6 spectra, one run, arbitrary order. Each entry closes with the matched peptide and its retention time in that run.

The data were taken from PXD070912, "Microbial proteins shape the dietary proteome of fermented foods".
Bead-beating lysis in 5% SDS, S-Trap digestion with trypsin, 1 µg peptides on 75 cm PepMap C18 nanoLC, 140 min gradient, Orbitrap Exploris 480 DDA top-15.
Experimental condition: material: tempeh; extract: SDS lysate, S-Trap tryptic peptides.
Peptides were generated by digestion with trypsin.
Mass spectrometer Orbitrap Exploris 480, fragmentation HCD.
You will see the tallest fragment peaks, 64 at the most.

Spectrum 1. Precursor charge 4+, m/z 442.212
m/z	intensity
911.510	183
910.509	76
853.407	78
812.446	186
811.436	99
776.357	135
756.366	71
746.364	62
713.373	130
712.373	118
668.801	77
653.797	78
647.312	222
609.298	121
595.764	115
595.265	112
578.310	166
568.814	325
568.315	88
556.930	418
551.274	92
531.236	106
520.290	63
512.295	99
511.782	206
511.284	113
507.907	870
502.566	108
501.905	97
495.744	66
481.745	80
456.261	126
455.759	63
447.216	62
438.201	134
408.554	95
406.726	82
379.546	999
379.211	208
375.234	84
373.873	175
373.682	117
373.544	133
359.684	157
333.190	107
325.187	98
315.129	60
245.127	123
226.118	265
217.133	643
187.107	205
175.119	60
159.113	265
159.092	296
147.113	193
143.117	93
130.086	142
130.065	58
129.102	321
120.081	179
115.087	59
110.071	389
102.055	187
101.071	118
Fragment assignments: y1 147.113 | y2 333.190 | y5 647.312 | y6 776.357 | y12^3+ 507.907 | y13^3+ 556.930 | b2 245.127 | b7 853.407 | b8^2+ 495.744 | y1-H2O 129.102 | y1-NH3 130.086 | b5-NH3 578.310 | a2 217.133 | internal-GEQ 315.129 | internal-PRPEE 609.298 | imm(Q) 101.071 | imm(E) 102.055 | imm(H) 110.071 | imm(F) 120.081 | imm(W) 159.092
Peptide call: PFPRPEEHEGEQWK
Posterior probability: 99%
Elution time: 43.1 minutes

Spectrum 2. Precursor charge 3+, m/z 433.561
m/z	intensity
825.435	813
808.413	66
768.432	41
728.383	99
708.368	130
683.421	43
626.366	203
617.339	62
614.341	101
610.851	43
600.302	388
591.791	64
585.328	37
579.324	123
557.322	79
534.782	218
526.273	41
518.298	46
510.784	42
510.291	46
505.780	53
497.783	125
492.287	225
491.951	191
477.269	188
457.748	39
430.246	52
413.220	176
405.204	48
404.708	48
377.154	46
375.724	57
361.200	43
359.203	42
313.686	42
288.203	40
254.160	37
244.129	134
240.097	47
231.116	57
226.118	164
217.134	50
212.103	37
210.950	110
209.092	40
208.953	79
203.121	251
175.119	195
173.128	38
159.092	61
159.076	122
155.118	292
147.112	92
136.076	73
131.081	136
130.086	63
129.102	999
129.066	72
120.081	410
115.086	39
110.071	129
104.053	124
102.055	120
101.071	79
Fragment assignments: y1 175.119 | y2 361.200 | y4 557.322 | y5 614.341 | y6 728.383 | y7 825.435 | y7^2+ 413.220 | y8^2+ 477.269 | y9^2+ 534.782 | y10^2+ 600.302 | b2 231.116 | y7-NH3 808.413 | y7-NH3^2+ 404.708 | y9-NH3^2+ 526.273 | y10-NH3^2+ 591.791 | a2 203.121 | imm(M) 104.053 | imm(W) 159.092
Peptide call: VMDKPNGPVWR
Posterior probability: 99%
Elution time: 46.7 minutes

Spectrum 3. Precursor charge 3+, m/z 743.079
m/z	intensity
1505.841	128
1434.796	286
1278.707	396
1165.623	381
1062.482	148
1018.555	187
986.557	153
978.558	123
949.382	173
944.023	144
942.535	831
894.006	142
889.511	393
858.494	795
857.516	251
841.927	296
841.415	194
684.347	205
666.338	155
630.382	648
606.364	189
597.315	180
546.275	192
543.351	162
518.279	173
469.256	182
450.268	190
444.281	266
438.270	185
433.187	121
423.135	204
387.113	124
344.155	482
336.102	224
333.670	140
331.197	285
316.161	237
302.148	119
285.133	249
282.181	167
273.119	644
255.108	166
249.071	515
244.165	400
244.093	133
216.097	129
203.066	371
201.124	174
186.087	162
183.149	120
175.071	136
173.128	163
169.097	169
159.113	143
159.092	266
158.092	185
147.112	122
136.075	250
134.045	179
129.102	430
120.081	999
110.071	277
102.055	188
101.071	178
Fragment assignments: y1 147.112 | y7 889.511 | y8 1018.555 | y9 1165.623 | y10 1278.707 | y12 1434.796 | y13 1505.841 | y15^2+ 858.494 | y16^2+ 894.006 | y17^2+ 942.535 | b3 273.119 | b4 344.155 | y1-H2O 129.102 | b3-H2O 255.108 | a4 316.161 | internal-APL 282.181 | internal-PLAGV 438.270 | internal-PAPLA 450.268 | imm(Q) 101.071 | imm(E) 102.055 | imm(F) 120.081
Peptide call: ASNAPAPLAGVIFEPFQELKK
Posterior probability: 99%
Elution time: 98.7 minutes

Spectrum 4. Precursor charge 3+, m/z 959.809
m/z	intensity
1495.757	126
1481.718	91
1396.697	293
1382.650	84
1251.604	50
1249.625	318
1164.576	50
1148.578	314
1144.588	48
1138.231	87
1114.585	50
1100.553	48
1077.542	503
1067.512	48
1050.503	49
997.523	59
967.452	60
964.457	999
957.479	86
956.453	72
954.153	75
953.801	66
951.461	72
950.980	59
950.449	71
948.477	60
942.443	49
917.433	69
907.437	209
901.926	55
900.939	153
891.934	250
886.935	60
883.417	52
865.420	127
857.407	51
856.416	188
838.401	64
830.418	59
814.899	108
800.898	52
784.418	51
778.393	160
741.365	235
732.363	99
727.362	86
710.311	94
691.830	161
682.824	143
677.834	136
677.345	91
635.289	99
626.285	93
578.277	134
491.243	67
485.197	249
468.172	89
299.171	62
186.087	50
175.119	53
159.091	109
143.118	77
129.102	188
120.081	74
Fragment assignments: y5 491.243 | y6 578.277 | y7 677.345 | y8 778.393 | y9 907.437 | y10 964.457 | y11 1077.542 | y12 1148.578 | y13 1249.625 | y14 1396.697 | y15 1495.757 | b5 485.197 | b7 710.311 | b8 838.401 | b9 967.452 | b13^2+ 635.289 | b14 1382.650 | b14^2+ 691.830 | b15 1481.718 | b15^2+ 741.365 | b16^2+ 814.899 | b17^2+ 865.420 | b18^2+ 900.939 | b19^2+ 957.479 | b21^2+ 1050.503 | y1-H2O 129.102 | b5-NH3 468.172 | b13-H2O^2+ 626.285 | b14-H2O^2+ 682.824 | b15-H2O^2+ 732.363 | b17-H2O^2+ 856.416 | b18-H2O^2+ 891.934 | b19-H2O^2+ 948.477 | precursor-H2O^3+ 953.801 | imm(F) 120.081
Peptide call: PSEGNPQKEGTGSIVFTAIGETVSSAGEK
Posterior probability: 99%
Elution time: 79.4 minutes

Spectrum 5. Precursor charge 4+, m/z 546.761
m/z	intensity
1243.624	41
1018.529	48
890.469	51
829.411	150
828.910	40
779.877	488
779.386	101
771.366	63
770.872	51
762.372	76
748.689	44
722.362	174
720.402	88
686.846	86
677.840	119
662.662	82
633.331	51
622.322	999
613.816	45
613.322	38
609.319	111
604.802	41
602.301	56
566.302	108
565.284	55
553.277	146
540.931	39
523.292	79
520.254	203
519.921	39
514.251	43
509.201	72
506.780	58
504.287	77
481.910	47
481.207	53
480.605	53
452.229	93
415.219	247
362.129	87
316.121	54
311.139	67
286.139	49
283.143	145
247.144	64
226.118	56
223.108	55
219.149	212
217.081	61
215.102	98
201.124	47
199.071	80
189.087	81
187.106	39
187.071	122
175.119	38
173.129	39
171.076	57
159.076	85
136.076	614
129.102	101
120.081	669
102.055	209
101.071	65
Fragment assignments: y1 175.119 | y5 504.287 | y6 633.331 | y7 762.372 | y8 890.469 | y9 1018.529 | y11^2+ 622.322 | y11^3+ 415.219 | y12^2+ 686.846 | y13^2+ 722.362 | y13^3+ 481.910 | y14^2+ 779.877 | y14^3+ 520.254 | y15^2+ 829.411 | y15^3+ 553.277 | y16^3+ 602.301 | b2 217.081 | y10-NH3^2+ 565.284 | y11-H2O^2+ 613.322 | y11-NH3^2+ 613.816 | y12-H2O^2+ 677.840 | y14-H2O^2+ 770.872 | y14-NH3^2+ 771.366 | b2-H2O 199.071 | b4-H2O 509.201 | a1 102.055 | a2 189.087 | internal-DA-CO 159.076 | internal-DA 187.071 | internal-VD-CO 187.106 | internal-VD 215.102 | internal-FV-CO 219.149 | internal-PQ 226.118 | internal-FV 247.144 | internal-YF-CO 283.143 | internal-VDA 286.139 | internal-YF 311.139 | imm(Q) 101.071 | imm(F) 120.081 | imm(Y) 136.076
Peptide call: ESYFVDAQ[Deamidated]PQQKEEGSKGR
Posterior probability: 98%
Elution time: 42.0 minutes

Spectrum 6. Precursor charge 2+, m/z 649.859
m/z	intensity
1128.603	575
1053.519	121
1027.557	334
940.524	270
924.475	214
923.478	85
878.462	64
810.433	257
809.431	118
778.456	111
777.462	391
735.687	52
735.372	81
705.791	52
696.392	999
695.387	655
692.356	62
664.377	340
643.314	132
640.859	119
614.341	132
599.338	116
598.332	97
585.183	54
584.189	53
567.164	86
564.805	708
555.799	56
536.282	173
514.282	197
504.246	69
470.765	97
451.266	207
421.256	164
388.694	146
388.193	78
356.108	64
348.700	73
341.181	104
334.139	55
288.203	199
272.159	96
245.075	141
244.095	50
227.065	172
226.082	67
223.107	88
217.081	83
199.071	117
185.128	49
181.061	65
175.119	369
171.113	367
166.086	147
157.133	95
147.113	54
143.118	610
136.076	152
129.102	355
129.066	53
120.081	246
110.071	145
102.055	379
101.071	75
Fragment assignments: y1 175.119 | y3 421.256 | y4 536.282 | y5 664.377 | y6 777.462 | y7 940.524 | y7^2+ 470.765 | y8 1027.557 | y8^2+ 514.282 | y9 1128.603 | y9^2+ 564.805 | y10^2+ 614.341 | b2 171.113 | b3 272.159 | b8 878.462 | y9-H2O^2+ 555.799 | b4-H2O 341.181 | b5-H2O 504.246 | a2 143.118 | imm(F) 120.081 | imm(Y) 136.076
Peptide call: AVTSYLKDVFR
Posterior probability: 99%
Elution time: 68.4 minutes